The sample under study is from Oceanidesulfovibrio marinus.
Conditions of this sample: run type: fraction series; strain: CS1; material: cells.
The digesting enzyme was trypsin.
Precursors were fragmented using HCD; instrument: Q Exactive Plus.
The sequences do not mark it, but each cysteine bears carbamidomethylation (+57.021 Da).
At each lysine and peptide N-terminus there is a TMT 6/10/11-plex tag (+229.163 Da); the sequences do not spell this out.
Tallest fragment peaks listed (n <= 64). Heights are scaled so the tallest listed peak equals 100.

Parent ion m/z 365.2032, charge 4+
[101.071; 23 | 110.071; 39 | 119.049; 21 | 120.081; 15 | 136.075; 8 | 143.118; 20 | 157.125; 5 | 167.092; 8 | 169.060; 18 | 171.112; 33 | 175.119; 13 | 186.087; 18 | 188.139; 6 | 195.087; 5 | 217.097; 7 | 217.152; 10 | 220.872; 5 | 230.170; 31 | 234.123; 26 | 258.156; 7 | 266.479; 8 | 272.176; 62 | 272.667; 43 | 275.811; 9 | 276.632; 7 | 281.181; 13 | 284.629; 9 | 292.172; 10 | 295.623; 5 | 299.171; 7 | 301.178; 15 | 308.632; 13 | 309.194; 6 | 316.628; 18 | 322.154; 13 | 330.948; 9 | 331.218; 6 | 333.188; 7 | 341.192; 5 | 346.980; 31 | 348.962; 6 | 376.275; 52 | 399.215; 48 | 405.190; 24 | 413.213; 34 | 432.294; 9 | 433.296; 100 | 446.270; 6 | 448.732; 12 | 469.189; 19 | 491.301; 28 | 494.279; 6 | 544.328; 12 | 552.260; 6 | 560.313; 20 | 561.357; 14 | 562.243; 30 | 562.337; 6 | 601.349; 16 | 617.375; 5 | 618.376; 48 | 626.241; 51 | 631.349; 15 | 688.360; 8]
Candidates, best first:
  TYHGHAADK (confidence 99%)
Formula: C59[13C]8H102N16[15N]2O18; Theoretical neutral mass: 1456.7829 Da; Explained intensity: 25%; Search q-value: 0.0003; From protein: Small ribosomal subunit protein uS19 (rpsS, A0A6P1ZCM3); Organism: Oceanidesulfovibrio marinus
Matched peaks: 376.275: y1 +K, 491.301: y2 +D, 562.337: y3 +A, 331.218: b1 +T, 494.279: b2 +Y, 688.360: b4 +HG, 413.213: b5^2 +H, 275.811: b5^3, 448.732: b6^2 +A, 544.328: y3-18, 272.667: y3-18^2, 110.071: Imm-H, 136.075: Imm-Y, 230.170: cleaved tag